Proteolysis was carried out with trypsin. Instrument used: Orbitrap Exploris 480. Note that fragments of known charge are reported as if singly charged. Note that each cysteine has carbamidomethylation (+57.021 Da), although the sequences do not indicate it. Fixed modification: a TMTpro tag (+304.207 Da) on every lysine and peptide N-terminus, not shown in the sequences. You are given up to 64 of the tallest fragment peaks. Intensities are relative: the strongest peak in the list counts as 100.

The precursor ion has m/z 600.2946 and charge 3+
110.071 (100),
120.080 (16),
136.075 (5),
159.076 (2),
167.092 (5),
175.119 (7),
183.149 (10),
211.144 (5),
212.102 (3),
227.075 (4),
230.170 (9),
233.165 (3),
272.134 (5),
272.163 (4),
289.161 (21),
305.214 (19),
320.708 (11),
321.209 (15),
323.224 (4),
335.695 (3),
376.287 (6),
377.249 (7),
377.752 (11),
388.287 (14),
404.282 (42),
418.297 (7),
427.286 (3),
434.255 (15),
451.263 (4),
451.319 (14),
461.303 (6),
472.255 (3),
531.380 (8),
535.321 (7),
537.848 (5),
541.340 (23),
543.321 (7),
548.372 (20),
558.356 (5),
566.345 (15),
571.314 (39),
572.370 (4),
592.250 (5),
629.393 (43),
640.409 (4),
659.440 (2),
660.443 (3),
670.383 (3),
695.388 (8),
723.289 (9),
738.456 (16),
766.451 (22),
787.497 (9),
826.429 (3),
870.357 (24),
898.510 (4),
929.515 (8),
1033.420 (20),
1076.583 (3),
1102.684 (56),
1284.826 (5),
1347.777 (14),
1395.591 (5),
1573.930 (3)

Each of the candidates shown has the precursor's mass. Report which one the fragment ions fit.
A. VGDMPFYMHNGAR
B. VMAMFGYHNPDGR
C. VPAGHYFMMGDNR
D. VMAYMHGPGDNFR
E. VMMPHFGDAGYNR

It's C: VPAGHYFMMGDNR. Matching b and y ions: 4 for A, 4 for B, 13 for C, 4 for D and 5 for E.

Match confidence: 0.99
Peak identities:
Imm-H	110.071
Imm-F	120.080
Imm-Y	136.075
y1	175.119
y2-NH3	272.134
y2	289.161
intact tag	305.214
a1	376.287
b1	404.282
b3	572.370
y5	592.250
b4	629.393
y6	723.289
a5	738.456
b5	766.451
y7	870.357
b6	929.515
y8	1033.420
b7	1076.583
y12	1395.591